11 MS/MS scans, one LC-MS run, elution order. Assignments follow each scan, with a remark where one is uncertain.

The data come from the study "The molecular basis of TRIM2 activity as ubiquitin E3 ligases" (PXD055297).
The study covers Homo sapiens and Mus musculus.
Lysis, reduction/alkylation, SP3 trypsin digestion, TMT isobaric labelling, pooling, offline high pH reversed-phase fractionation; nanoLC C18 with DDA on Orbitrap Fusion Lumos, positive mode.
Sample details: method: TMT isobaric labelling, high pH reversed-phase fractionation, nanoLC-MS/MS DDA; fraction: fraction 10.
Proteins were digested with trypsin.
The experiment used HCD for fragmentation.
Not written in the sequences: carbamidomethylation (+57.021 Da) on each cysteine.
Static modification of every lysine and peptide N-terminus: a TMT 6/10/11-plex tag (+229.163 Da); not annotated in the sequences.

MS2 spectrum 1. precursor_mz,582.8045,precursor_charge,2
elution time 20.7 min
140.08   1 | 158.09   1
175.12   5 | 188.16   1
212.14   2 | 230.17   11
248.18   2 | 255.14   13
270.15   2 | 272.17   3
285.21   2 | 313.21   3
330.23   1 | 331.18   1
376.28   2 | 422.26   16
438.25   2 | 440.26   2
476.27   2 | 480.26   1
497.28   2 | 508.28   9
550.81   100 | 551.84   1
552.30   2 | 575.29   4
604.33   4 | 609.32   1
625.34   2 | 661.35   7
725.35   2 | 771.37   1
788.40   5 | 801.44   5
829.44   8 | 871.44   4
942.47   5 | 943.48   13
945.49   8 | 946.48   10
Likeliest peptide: M[+15.9949]YQGPAPR (good)
Explained intensity: 64% | Cleavages seen: 6 of 7
Peak identities: precursor-CH4SO(2+) at 550.81, y2-NH3 at 255.14, whole tag at 230.17, b6-CH4SO at 829.44, b4-CH4SO at 661.35, y1 at 175.12, y7 at 788.40, b3-CH4SO at 604.33, y2 at 272.17, y5 at 497.28, b2-CH4SO at 476.27, b4 at 725.35, y6 at 625.34, y4 at 440.26, y7-NH3 at 771.37, y1-NH3 at 158.09, y5-NH3 at 480.26

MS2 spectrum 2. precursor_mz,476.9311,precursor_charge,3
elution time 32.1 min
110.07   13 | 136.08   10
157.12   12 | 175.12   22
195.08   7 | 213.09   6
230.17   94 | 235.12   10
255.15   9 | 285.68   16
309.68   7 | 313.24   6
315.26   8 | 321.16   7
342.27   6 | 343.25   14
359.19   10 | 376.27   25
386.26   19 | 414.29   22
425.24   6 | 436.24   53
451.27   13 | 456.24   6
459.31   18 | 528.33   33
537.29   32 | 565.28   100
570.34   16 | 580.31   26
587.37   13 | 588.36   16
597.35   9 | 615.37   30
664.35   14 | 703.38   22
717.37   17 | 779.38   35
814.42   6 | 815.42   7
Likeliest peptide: IANSPHELYR (firm)
Explained intensity: 45% | Cleavages seen: 8 of 9
Peak identities: whole tag at 230.17, b3 at 528.33, b4 at 615.37, y4 at 580.31, y1 at 175.12, b2 at 414.29, y5 at 717.37, b1 at 343.25, imm. H at 110.07, a4 at 587.37, y3 at 451.27, y5(2+) at 359.19, imm. Y at 136.08, b4-H2O at 597.35, a1 at 315.26, y2-NH3 at 321.16, y6 at 814.42, b6(2+) at 425.24

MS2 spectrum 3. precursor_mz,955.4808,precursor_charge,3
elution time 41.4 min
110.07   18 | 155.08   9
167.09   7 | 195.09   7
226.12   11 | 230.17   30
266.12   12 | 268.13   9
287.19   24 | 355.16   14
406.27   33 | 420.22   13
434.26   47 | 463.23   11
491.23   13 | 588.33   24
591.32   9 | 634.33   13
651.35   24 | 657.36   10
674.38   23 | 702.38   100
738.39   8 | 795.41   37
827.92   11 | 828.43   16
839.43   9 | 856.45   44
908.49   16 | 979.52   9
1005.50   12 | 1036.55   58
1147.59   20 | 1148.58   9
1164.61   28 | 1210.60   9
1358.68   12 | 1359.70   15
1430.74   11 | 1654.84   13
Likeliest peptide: GFPGNPGPP[+15.9949]GSPGAAGHQGAIGSPGPAGPR (speculative)
Peak identities: b5 at 702.38, y12 at 1036.55, b2 at 434.26, b7 at 856.45, y9 at 795.41, a2 at 406.27, whole tag at 230.17, y13 at 1164.61, b4 at 588.33, b1 at 287.19, y7 at 651.35, a5 at 674.38, y13-NH3 at 1147.59, imm. H at 110.07, y10 at 908.49, y15 M+1 at 1359.70, internal PP[+15.9949]GS at 355.16, y7-NH3 at 634.33, y19 at 1654.84, internal HQ at 266.12, y15 at 1358.68, internal PGA at 226.12, y19(2+) at 827.92, b11 at 1210.60, y11 at 979.52, internal GPP[+15.9949] at 268.13, internal PG at 155.08, y8 at 738.39, internal GH at 195.09, internal GH-CO at 167.09

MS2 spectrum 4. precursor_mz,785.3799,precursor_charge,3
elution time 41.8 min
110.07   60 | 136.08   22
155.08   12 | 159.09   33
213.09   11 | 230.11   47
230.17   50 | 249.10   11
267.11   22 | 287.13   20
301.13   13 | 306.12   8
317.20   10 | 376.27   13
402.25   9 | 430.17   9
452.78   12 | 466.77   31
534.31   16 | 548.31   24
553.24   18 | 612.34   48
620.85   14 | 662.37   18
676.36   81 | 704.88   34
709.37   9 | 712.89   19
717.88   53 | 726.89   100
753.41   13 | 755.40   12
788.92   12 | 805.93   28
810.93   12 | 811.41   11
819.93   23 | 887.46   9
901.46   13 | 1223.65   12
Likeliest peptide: SKEEYQQTWYHEGPN (good)
Explained intensity: 78% | Cleavages seen: 11 of 14
Peak identities: b8(2+) at 726.89, b7(2+) at 676.36, imm. H at 110.07, b8-H2O(2+) at 717.88, whole tag at 230.17, b6(2+) at 612.34, y2 at 230.11, imm. W at 159.09, b4(2+) at 466.77, b5(2+) at 548.31, b9(2+) at 819.93, imm. Y at 136.08, internal HE at 267.11, y3 at 287.13, y5 at 553.24, b10(2+) at 901.46, internal YH at 301.13, internal GP at 155.08, b9-H2O(2+) at 810.93, b6 at 1223.65, y2-NH3 at 213.09, internal HE-H2O at 249.10, b9-NH3(2+) at 811.41, b1 at 317.20, b3(2+) at 402.25, internal YHE at 430.17

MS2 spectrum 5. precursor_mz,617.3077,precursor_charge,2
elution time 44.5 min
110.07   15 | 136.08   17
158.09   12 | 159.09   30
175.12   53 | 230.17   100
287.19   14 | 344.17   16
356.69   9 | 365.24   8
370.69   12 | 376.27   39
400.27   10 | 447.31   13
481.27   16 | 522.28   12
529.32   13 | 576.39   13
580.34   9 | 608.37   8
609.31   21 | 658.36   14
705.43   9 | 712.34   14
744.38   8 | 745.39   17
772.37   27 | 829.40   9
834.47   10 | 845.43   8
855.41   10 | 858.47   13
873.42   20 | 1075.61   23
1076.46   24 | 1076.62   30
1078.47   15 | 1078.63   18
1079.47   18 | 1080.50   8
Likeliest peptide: YESYTWR (firm)
Explained intensity: 49% | Cleavages seen: 5 of 6
Peak identities: whole tag at 230.17, y1 at 175.12, imm. W at 159.09, b4 at 772.37, b3 at 609.31, b5 at 873.42, imm. Y at 136.08, y2-NH3 at 344.17, y5 at 712.34, y1-NH3 at 158.09, b2 at 522.28, b5-H2O at 855.41, a1 at 365.24, a4 at 744.38, a5 at 845.43

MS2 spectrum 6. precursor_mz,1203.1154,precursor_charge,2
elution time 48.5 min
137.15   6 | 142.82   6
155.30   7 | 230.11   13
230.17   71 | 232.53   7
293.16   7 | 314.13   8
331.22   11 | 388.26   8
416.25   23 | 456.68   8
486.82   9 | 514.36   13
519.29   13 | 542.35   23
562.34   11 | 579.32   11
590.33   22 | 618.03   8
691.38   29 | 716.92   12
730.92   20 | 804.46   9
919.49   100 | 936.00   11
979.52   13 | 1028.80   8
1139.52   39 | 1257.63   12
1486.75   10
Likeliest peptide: TSTATIDPSKPSPESMSPN (firm)
Explained intensity: 64% | Cleavages seen: 10 of 18
Peak identities: b7 at 919.49, whole tag at 230.17, b5 at 691.38, internal PSK at 542.35, b4 at 590.33, b10(2+) at 730.92, b3 at 519.29, y2 at 230.11, b15(2+) at 979.52, b1 at 331.22, b14(2+) at 936.00, y12 at 1486.75, b6 at 804.46, internal SPE at 314.13

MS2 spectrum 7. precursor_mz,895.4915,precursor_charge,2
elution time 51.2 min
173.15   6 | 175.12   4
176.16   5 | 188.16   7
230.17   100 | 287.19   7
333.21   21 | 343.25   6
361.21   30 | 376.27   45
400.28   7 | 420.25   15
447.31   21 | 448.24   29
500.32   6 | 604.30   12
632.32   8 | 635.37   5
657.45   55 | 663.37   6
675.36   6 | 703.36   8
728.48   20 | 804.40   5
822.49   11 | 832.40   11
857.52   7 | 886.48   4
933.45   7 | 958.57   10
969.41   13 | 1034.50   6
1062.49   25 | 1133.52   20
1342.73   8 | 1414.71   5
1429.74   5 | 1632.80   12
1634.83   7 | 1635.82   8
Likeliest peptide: MSPSAETEAPLAK (firm)
Explained intensity: 81% | Cleavages seen: 10 of 12
Peak identities: whole tag at 230.17, y4 at 657.45, y1 at 376.27, b1 at 361.21, b2 at 448.24, b8 at 1062.49, a1 at 333.21, y2 at 447.31, y5 at 728.48, b9 at 1133.52, a2 at 420.25, b6 at 832.40, y7 at 958.57, b4 at 632.32, y11 at 1342.73, b5 at 703.36, y6 at 857.52, b7 at 933.45, a5 at 675.36, y11-NH3(2+) at 663.37, a8 at 1034.50, y12 at 1429.74, b12 at 1414.71, a6 at 804.40, precursor-H2O(2+) at 886.48

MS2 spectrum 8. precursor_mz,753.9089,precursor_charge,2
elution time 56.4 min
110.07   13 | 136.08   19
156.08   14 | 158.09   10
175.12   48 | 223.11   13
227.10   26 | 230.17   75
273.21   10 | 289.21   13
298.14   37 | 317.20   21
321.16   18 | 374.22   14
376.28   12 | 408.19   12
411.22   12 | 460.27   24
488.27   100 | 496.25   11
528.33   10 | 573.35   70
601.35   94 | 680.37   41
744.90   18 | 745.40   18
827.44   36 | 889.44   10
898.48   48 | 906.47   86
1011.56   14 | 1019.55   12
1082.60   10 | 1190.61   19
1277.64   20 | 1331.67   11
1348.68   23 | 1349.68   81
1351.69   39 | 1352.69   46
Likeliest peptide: SGNIPEAIASYR (firm)
Explained intensity: 76% | Cleavages seen: 9 of 11
Peak identities: b3 at 488.27, b4 at 601.35, y8 at 906.47, whole tag at 230.17, a4 at 573.35, y1 at 175.12, b7 at 898.48, y6 at 680.37, internal PEA at 298.14, b6 at 827.44, internal PE at 227.10, a3 at 460.27, b1 at 317.20, imm. Y at 136.08, y11 at 1190.61, precursor-NH3(2+) at 745.40, y2-NH3 at 321.16, precursor-H2O(2+) at 744.90, b8 at 1011.56, b2 at 374.22, a1 at 289.21, y3-NH3 at 408.19, y9 at 1019.55, internal IPEA at 411.22, y4 at 496.25, b9 at 1082.60, y1-NH3 at 158.09, y8-NH3 at 889.44

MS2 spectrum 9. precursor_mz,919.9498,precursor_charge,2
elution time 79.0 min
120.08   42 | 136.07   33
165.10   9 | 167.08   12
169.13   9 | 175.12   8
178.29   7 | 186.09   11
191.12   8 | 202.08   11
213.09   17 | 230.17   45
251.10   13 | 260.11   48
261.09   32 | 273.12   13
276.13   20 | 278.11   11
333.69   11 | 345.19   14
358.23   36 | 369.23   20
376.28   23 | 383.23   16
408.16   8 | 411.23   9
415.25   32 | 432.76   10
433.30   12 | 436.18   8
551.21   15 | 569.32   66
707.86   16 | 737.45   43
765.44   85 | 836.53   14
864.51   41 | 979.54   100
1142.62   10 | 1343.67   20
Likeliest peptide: QGPGPVVDYSNAFQM (firm)
Explained intensity: 75% | Cleavages seen: 8 of 14
Peak identities: b8 at 979.54, b6 at 765.44, b4 at 569.32, y2-H2O at 260.11, whole tag at 230.17, a6 at 737.45, imm. F at 120.08, b7 at 864.51, b1 at 358.23, imm. Y at 136.07, b2 at 415.25, y2-NH3 at 261.09, b11 at 1343.67, internal FQ at 276.13, internal SNA at 273.12, internal YS at 251.10, internal NA at 186.09, internal SN at 202.08, y2 at 278.11, y3-NH3 at 408.16, internal YSNA at 436.18

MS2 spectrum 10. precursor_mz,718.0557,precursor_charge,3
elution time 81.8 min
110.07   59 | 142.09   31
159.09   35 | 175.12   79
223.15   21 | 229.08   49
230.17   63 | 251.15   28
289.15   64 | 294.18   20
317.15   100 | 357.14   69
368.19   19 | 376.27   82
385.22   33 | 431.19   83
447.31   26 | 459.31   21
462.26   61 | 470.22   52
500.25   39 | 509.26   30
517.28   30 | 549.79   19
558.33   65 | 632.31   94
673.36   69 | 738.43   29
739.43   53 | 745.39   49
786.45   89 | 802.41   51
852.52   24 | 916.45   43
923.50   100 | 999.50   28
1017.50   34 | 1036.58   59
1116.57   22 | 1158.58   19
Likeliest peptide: ATDDLGNTVIHLDQALAR (firm)
Explained intensity: 54% | Cleavages seen: 12 of 17
Peak identities: y8 at 923.50, b4 at 632.31, y7 at 786.45, y1 at 175.12, y6 at 673.36, y5 at 558.33, whole tag at 230.17, y8(2+) at 462.26, imm. H at 110.07, y9 at 1036.58, b6 at 802.41, b5 at 745.39, b7 at 916.45, b8 at 1017.50, b3 at 517.28, b8-H2O at 999.50, internal IH at 251.15, b9 at 1116.57, internal IH-CO at 223.15

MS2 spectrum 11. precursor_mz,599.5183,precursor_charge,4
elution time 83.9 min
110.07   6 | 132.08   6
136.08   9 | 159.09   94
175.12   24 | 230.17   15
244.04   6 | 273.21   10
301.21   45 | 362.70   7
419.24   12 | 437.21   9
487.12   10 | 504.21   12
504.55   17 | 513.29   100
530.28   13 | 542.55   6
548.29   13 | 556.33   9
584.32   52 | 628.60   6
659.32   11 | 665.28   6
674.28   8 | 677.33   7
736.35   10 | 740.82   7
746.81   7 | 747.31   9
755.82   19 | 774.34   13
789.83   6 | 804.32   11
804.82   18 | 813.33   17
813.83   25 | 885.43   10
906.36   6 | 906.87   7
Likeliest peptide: APDAWDYSQGFVNEEMIR with a calcium ion in place of two protons (+37.947 Da) (unlocalised) (good)
Peak identities: b3 at 513.29, imm. W at 159.09, b4 at 584.32, b1 at 301.21, y13(2+) M+1 at 813.83, y1 at 175.12, y12(2+) at 755.82, y13-NH3(2+) at 804.82, y13(2+) at 813.33, whole tag at 230.17, y4-H2O at 530.28, y4 at 548.29, y3 at 419.24, a1 at 273.21, b6 at 885.43, imm. Y at 136.08, y12-NH3(2+) at 747.31, a4 at 556.33, y11(2+) at 674.28, y12-H2O(2+) at 746.81, y11-H2O(2+) at 665.28